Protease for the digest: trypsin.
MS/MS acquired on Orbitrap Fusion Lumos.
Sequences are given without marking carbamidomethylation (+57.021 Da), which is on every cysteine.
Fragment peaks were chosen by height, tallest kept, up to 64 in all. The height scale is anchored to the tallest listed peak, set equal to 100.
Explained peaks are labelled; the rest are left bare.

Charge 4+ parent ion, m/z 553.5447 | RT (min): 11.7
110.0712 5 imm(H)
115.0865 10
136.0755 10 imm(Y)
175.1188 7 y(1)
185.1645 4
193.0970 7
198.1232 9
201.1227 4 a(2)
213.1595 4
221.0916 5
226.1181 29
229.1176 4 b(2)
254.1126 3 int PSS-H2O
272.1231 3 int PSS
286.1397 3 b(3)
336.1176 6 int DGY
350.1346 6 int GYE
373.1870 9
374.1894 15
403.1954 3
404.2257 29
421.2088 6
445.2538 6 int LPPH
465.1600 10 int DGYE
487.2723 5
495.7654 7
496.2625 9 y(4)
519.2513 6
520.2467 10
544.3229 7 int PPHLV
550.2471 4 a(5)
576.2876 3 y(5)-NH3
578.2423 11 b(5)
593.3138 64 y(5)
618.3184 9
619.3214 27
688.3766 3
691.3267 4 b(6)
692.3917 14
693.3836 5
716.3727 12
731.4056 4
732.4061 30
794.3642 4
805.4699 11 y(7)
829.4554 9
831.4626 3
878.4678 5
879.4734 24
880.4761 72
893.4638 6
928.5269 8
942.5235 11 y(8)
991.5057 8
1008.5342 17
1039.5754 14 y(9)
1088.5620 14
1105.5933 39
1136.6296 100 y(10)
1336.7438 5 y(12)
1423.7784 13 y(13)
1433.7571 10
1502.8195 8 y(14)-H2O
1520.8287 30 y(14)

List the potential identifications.
1. LDGYELPSSLPPHLVPPSHR (confident)

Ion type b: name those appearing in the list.
b2, b3, b5 and b6.

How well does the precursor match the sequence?
The m/z should be 553.5444 in theory, so the error is +0.6 ppm.